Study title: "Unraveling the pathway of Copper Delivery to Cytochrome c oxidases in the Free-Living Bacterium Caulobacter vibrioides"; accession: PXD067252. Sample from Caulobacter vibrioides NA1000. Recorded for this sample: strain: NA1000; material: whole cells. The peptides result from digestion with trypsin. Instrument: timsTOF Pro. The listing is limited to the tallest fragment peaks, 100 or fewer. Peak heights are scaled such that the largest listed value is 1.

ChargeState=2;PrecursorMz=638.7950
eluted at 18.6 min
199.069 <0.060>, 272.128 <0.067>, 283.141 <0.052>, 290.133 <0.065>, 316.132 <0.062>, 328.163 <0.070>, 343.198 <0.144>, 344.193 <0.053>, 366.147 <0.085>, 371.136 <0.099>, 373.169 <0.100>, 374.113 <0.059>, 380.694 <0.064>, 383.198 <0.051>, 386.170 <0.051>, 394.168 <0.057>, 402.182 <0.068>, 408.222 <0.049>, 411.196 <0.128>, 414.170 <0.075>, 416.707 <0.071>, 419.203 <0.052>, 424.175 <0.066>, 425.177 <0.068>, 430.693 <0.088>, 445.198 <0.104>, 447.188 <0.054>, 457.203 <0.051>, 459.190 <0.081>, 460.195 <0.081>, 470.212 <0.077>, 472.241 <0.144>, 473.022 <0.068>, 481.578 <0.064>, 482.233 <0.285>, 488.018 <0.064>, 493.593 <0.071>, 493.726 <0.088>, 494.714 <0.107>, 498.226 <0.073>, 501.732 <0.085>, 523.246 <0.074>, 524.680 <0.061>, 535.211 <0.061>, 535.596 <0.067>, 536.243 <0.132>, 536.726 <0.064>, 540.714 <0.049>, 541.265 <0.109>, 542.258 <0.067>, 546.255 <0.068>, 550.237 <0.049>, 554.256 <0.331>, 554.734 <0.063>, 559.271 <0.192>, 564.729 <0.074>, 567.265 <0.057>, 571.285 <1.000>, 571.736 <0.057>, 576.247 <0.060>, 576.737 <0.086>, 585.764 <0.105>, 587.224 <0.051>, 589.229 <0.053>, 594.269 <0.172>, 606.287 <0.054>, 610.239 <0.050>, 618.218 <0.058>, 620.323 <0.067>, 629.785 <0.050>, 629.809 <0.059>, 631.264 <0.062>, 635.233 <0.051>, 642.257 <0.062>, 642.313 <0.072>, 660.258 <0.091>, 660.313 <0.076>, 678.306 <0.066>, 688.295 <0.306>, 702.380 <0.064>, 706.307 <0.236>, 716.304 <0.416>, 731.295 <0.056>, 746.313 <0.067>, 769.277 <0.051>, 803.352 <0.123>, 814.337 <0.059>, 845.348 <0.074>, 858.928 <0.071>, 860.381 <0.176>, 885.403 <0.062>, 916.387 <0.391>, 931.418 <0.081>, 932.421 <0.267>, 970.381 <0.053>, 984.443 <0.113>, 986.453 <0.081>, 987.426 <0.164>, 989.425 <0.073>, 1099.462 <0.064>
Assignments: y7 571.29, b4 343.20, b5 472.24, b6 559.27, b7 706.31, b8 803.35, b9 860.38, b10 931.42, y4-H2O 328.16, y6-NH3 457.20, y7-NH3 554.26, y10-H2O 916.39, y11-H2O 987.43, b6-H2O 541.27, b7-CH4SO 642.31, b7-H2O 688.30, b11-H2O 984.44, b12-NH3 1099.46, precursor-H2O 2+ 629.79, int. TAAE 373.17, int. PGAAN 411.20, int. PGAANA 482.23
Proposed sequence: VTAAESM(ox)PGAANAA, 99%
Modifications: oxidation on M7
Elemental formula: C51H85N15O21S
Precursor mass error: -0.8 ppm
Matched intensity: 42%
Bond coverage: 7 of 13
Protein's organism: Caulobacter vibrioides
Order not fixed by the main ion series: V1-A4, A11-A14